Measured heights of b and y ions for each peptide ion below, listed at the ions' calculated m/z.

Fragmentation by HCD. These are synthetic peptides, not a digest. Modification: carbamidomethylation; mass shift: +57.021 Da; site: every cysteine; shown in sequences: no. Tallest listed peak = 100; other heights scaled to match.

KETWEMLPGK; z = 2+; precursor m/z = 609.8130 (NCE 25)
147.113 9 "y1+"
204.134 8 "y2+"
258.145 6 "b2+"
301.187 100 "y3+"
359.193 5 "b3+"
414.271 9 "y4+"
545.272 3 "b4+"
545.312 9 "y5+"
674.314 3 "b5+"
674.354 6 "y6+"
805.355 9 "b6+"
860.433 10 "y7+"
918.439 51 "b7+"
961.481 30 "y8+"
1015.492 3 "b8+"
1072.513 7 "b9+"
1090.524 38 "y9+"

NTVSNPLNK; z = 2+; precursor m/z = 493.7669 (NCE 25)
147.113 6 "y1+"
216.098 44 "b2+"
261.156 11 "y2+"
315.166 10 "b3+"
386.222 3 "y7++"
402.198 2 "b4+"
436.745 4 "y8++"
471.293 22 "y4+"
585.336 12 "y5+"
672.367 100 "y6+"
771.436 83 "y7+"
872.484 4 "y8+"

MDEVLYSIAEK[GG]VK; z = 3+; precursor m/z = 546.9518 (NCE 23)
147.113 9 "y1+"
246.181 6 "y2+"
247.075 13 "b2+"
309.184 1 "y4++"
344.703 20 "y5++"
376.117 7 "b3+"
401.245 13 "y6++"
444.761 11 "y7++"
475.186 10 "b4+"
488.319 19 "y3+"
526.293 7 "y8++"
582.835 8 "y9++"
588.270 18 "b5+"
617.362 45 "y4+"
632.369 6 "y10++"
688.399 100 "y5+"
696.890 24 "y11++"
751.333 11 "b6+"
754.404 42 "y12++"
801.483 14 "y6+"
838.365 24 "b7+"
888.515 17 "y7+"
951.449 3 "b8+"
1022.486 1 "b9+"
1051.578 4 "y8+"
1164.662 1 "y9+"

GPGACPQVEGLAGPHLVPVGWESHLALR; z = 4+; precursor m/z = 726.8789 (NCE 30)
155.081 19 "b2+"
175.119 10 "y1+"
212.103 23 "b3+"
283.140 46 "b4+"
305.195 13 "y5++"
348.711 17 "y6++"
359.240 16 "y3+"
413.233 5 "y7++"
443.171 71 "b5+"
472.324 18 "y4+"
506.272 8 "y8++"
534.783 14 "y9++"
538.635 4 "y14+++"
584.317 4 "y10++"
589.993 8 "y16+++"
609.383 19 "y5+"
613.672 4 "y17+++"
632.844 42 "y11++"
670.374 8 "y19+++"
682.378 11 "y12++"
696.415 40 "y6+"
713.388 22 "y20+++"
714.838 11 "b15++"
738.920 4 "y13++"
746.411 10 "y21+++"
767.350 2 "b8+"
771.380 5 "b16++"
820.914 17 "b17++"
821.448 100 "y23+++"
825.458 17 "y7+"
855.976 4 "y15++"
869.441 11 "b18++"
874.792 19 "y24+++"
884.486 11 "y16++"
920.005 10 "y17++"
947.486 10 "b20++"
976.547 4 "y18++"
1005.058 19 "y19++"
1011.537 5 "y8+"
1040.525 5 "b21++"
1068.558 17 "y9+"
1069.579 36 "y20++"
1119.113 24 "y21++"
1231.669 11 "y23++"
1264.680 69 "y11+"
1363.748 8 "y12+"

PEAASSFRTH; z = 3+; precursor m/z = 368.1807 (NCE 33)
129.066 2 "y2++"
156.077 90 "y1+"
207.116 5 "y3++"
227.103 21 "b2+"
257.124 15 "y2+"
280.651 6 "y4++"
298.140 16 "b3+"
324.167 15 "y5++"
367.683 36 "y6++"
369.177 5 "b4+"
403.201 9 "y7++"
413.226 21 "y3+"
438.720 3 "y8++"
560.294 35 "y4+"
647.326 65 "y5+"
734.358 100 "y6+"
805.395 52 "y7+"
876.432 7 "y8+"

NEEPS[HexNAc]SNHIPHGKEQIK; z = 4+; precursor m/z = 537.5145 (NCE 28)
147.113 17 "y1+"
244.093 100 "b2+"
373.135 62 "b3+"
468.767 18 "y8++"
592.308 5 "y14+++"
694.376 6 "y12++"
839.431 8 "y13++"
936.526 60 "y8+"

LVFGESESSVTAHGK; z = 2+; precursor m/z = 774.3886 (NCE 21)
147.113 1 "y1+"
204.134 8 "y2+"
213.160 18 "b2+"
341.193 9 "y3+"
360.228 5 "b3+"
412.230 12 "y4+"
417.250 2 "b4+"
458.230 2 "y9++"
513.278 8 "y5+"
546.292 8 "b5+"
594.778 7 "y12++"
612.346 2 "y6+"
633.324 3 "b6+"
668.312 100 "y13++"
699.378 7 "y7+"
717.847 8 "y14++"
762.367 5 "b7+"
786.410 13 "y8+"
849.399 3 "b8+"
915.453 9 "y9+"
1002.485 19 "y10+"
1131.528 6 "y11+"
1188.549 14 "y12+"
1335.618 13 "y13+"
1344.643 5 "b13+"

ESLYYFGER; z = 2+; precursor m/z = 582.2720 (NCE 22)
175.119 4 "y1+"
217.082 12 "b2+"
304.162 3 "y2+"
330.166 15 "b3+"
336.161 2 "y5++"
361.183 38 "y3+"
417.693 14 "y6++"
474.235 11 "y7++"
493.229 7 "b4+"
508.251 78 "y4+"
517.751 2 "y8++"
656.293 2 "b5+"
671.315 100 "y5+"
834.378 46 "y6+"
947.462 13 "y7+"
1034.494 2 "y8+"

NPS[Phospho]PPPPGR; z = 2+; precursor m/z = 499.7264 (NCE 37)
175.119 20 "y1+"
212.103 11 "b2+"
262.153 27 "y5++"
310.679 22 "y6++"
329.193 7 "y3+"
379.101 5 "b3+"
426.246 61 "y4+"
442.705 6 "y8++"
523.299 60 "y5+"
620.352 100 "y6+"